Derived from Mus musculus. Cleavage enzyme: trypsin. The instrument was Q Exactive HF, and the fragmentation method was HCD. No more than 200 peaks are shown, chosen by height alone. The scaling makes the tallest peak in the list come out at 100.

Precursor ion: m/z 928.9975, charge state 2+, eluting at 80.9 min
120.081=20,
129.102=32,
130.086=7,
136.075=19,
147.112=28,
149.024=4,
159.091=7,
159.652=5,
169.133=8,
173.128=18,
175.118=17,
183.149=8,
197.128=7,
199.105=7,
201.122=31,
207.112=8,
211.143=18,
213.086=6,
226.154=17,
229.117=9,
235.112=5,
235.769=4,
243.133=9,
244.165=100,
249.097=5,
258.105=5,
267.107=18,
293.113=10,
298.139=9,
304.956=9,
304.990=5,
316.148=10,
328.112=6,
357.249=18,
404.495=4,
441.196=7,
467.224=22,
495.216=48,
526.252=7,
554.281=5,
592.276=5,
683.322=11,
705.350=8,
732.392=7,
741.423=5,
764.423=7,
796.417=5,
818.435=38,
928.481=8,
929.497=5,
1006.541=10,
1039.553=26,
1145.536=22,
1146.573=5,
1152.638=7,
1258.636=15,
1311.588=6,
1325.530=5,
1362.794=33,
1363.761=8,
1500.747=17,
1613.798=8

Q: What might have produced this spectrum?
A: DLEHPLLPDDILELPK, 0.99

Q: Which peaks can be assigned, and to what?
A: y1-H2O at 129.102 | y1-NH3 at 130.086 | y1 at 147.112 | int PL-CO at 183.149 | a2 at 201.122 | int PL at 211.143 | int PD at 213.086 | y2-H2O at 226.154 | b2 at 229.117 | int LE at 243.133 | y2 at 244.165 | int EH-H2O at 249.097 | int EH at 267.107 | int PDD at 328.112 | y3 at 357.249 | int LPDD at 441.196 | a4 at 467.224 | b4 at 495.216 | int PDDIL at 554.281 | b5 at 592.276 | int PDDILE at 683.322 | b6 at 705.350 | y13-H2O++ at 741.423 | b7 at 818.435 | y9 at 1039.553 | b10 at 1145.536 | y10 at 1152.638 | b11 at 1258.636 | y12 at 1362.794 | b13 at 1500.747

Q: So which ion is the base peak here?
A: mz=244.165; ion=y2; description=the last 2 residues (PK), charge 1+